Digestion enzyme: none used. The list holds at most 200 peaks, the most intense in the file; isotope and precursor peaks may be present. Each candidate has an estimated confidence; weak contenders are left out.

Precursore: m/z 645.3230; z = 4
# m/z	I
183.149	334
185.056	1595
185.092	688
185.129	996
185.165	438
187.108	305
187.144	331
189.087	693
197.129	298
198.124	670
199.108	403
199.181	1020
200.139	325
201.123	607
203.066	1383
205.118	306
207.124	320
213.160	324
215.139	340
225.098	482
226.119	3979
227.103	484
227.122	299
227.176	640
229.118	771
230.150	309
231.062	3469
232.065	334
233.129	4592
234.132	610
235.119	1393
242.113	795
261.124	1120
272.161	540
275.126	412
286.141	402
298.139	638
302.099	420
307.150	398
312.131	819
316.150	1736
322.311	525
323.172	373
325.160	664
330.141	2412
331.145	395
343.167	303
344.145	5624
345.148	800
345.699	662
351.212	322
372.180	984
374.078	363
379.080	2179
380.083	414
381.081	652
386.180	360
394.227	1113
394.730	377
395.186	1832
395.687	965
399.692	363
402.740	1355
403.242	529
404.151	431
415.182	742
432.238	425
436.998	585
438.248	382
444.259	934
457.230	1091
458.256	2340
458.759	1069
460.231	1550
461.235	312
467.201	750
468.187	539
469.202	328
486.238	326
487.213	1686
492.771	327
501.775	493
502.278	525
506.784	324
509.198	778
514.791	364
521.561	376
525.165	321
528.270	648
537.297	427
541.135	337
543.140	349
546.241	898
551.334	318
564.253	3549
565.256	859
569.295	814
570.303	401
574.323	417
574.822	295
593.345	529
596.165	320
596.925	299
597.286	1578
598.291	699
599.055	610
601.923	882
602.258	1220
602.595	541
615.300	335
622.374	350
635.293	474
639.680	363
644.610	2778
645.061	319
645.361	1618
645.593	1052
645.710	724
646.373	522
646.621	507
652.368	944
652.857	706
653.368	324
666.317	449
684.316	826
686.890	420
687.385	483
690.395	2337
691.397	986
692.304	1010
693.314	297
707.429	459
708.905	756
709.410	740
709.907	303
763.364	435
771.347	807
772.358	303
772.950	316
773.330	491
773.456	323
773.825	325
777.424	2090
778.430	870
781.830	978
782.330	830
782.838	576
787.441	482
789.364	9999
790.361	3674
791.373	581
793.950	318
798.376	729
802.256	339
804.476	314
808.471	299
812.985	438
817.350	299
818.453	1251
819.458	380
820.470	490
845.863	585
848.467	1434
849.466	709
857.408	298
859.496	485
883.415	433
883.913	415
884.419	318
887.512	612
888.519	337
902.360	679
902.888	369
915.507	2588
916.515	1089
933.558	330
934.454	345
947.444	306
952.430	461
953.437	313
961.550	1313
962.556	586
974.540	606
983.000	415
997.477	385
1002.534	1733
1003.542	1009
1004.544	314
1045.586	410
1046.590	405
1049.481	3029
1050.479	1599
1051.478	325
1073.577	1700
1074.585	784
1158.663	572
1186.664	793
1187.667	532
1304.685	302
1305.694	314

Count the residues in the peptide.
Its length is 24 residues.

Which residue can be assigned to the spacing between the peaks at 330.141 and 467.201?
Observed 137.060, residue mass 137.059, matched to histidine (H).

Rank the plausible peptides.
{"DDILASPPRLPEPQPYPGAPHHSS": "99%"}

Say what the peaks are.
mz,ion
203.066,a2
225.098,y4-H2O 2+
226.119,PGA internal
227.122,PGA internal 13C
231.062,b2
232.065,b2 13C
272.161,LAS internal
312.131,y3-H2O
316.150,a3
323.172,PQP internal
330.141,y3
331.145,y3 13C
344.145,b3
345.148,b3 13C
351.212,PPR internal
372.180,PHH internal
386.180,y8-H2O 2+
395.186,y8 2+
395.687,y8 2+ 13C
438.248,SPPR internal
457.230,b4
460.231,PGAPH internal
461.235,PGAPH internal 13C
467.201,y4
486.238,PQPY internal
528.270,b5
546.241,y5-H2O
564.253,y5
565.256,y5 13C
593.345,PRLPE internal
597.286,b6-H2O
598.291,b6-H2O 13C
615.300,b6
635.293,y6
690.395,PPRLPE internal
691.397,PPRLPE internal 13C
692.304,y7
693.314,y7 13C
771.347,y8-H2O
789.364,y8
790.361,y8 13C
798.376,y15-H2O 2+
952.430,y9
953.437,y9 13C
1049.481,y10
1050.479,y10 13C
1051.478,y10 13C2
1304.685,b12
1305.694,b12 13C

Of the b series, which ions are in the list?
b2, b3, b4, b5, b6 and b12.

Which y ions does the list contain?
y3, y4, y5, y6, y7, y8, y9 and y10.

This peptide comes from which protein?
Collagen alpha-1(XVIII) chain (COL18A1, P39060), residues 1534 to 1557.